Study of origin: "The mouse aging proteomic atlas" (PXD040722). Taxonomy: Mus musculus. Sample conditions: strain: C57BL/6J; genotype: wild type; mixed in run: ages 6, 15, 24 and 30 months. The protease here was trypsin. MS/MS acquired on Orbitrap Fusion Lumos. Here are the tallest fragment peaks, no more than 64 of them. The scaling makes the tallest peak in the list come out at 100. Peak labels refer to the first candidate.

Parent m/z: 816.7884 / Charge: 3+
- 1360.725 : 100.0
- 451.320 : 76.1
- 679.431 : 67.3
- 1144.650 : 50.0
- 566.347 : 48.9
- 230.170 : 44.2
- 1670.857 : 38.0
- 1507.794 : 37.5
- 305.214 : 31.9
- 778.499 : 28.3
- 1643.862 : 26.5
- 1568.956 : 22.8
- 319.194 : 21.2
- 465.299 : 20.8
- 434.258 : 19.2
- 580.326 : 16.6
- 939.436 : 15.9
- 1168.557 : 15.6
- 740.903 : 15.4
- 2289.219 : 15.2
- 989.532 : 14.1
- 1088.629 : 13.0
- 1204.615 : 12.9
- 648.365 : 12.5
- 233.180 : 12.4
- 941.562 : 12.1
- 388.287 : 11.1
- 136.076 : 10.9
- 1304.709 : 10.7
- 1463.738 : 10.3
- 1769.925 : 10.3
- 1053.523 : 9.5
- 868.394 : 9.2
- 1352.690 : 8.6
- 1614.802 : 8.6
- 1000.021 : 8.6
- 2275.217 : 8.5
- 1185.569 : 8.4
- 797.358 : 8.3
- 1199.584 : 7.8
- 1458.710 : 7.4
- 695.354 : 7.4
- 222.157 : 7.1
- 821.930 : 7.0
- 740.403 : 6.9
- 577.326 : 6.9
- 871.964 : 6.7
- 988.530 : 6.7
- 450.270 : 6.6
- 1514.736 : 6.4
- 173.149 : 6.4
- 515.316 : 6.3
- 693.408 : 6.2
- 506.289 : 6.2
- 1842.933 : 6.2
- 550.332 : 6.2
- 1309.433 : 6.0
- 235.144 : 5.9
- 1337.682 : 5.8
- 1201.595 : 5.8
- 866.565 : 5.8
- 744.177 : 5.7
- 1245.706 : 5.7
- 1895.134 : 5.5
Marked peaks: 136.076 = imm. Y, 305.214 = intact tag, 434.258 = b1, 451.320 = y1, 515.316 = b3^2, 566.347 = y2, 679.431 = y3, 778.499 = y4, 866.565 = b2, 941.562 = y5, 1088.629 = y6, 1144.650 = b4, 1245.706 = b5, 1304.709 = y8, 1360.725 = b6, 1507.794 = b7, 1670.857 = b8, 1769.925 = b9
Sequences that fit: {"[TMTpro]-EK[TMTpro]YDTDFYVLDK[TMTpro]": "99%"}
Monoisotopic mass: 2447.3406 Da
Mass error: +1.1 ppm
Backbone bonds with an ion: 11 of 11
Observed mass: 2447.343 Da